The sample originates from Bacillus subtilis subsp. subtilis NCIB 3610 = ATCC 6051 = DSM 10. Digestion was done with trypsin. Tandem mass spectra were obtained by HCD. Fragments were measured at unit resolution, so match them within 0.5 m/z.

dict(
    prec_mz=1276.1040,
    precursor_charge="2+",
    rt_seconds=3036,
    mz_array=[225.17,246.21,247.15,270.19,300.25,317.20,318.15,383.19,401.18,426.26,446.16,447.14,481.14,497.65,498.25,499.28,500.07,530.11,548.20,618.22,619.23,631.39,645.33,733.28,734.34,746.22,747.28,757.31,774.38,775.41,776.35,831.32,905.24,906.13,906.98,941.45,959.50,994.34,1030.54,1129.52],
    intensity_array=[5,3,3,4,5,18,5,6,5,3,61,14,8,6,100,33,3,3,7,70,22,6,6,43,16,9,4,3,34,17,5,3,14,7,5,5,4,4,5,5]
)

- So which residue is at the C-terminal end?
  Residue: arginine (R).

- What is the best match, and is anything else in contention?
  RILDFEPTFEVVAEGDDGDEAAR (firm)

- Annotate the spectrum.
  - 246.21: y2
- 317.20: y3
- 446.16: y4
- 618.22: y6
- 733.28: y7
- 905.24: y9
- 270.19: b2
- 383.19: b3
- 498.25: b4
- 645.33: b5
- 774.38: b6
- 831.32: y8-NH3
- 481.14: b4-NH3
- 757.31: b6-NH3
- 447.14: y4 13C
- 499.28: b4 13C
- 619.23: y6 13C
- 734.34: y7 13C
- 775.41: b6 13C
- 906.13: y9 13C

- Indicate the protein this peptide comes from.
  Transcriptional regulatory protein DegU (degU, P13800), residues 21 to 43.

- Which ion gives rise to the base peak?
  m/z 498.25, ion b4, the first 4 residues (RILD), charge 1+.

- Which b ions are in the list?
  b2, b3, b4, b5 and b6.

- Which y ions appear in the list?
  y2, y3, y4, y6, y7 and y9.